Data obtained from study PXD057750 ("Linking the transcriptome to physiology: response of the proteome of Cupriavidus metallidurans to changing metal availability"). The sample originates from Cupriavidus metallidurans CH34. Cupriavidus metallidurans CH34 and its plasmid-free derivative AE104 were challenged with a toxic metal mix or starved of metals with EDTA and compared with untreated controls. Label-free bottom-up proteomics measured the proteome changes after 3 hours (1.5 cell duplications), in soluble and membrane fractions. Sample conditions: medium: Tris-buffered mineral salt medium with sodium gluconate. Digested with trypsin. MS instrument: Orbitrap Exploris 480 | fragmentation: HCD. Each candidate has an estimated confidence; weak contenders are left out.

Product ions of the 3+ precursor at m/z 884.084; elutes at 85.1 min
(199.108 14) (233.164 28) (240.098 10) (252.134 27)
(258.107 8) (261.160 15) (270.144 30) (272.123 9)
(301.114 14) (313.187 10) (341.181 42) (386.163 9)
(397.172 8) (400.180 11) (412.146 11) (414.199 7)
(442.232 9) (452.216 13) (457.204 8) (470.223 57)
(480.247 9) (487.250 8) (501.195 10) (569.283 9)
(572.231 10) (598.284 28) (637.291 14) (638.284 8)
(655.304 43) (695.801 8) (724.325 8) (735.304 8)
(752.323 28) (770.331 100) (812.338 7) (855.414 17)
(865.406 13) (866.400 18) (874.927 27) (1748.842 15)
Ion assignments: 1748.842 [y16]; 874.927 [y16++]; 261.160 [b2 +FI]; 866.400 [y16-NH3++]; 233.164 [a2]
Rank 1: FIYETTM(ox)PNVDASGDDRYAEIVK 60%